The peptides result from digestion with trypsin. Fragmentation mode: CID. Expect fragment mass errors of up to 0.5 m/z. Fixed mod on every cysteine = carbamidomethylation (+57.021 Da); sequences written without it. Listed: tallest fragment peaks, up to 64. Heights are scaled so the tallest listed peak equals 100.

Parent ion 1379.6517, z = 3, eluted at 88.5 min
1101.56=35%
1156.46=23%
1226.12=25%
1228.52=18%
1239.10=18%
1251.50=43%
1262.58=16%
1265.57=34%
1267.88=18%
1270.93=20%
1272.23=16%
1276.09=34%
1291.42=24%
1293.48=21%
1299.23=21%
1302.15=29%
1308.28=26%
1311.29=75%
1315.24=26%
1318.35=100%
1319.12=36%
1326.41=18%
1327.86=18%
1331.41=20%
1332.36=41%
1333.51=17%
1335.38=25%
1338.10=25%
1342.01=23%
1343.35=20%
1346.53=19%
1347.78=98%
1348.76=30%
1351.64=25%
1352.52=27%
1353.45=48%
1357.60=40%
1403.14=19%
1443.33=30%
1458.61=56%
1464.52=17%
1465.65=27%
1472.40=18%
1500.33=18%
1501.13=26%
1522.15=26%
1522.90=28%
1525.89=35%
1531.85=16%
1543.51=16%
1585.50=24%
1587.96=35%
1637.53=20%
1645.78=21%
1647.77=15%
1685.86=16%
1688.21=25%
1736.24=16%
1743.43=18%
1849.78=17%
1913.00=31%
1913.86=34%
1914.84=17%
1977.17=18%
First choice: SPKPEEWTMENNPSYTYYAYYMYANITVLNSLRK
Estimated confidence: 60%
Observed mass: 4135.933 Da
Fragment ions: 1299.23 is y21^2 or b21-H2O^2; 1308.28 is b21^2; 1318.35 is y32^3; 1347.78 is y22^2; 1522.90 is y13; 1685.86 is y14; 1913.00 is y31^2; 1977.17 is y32^2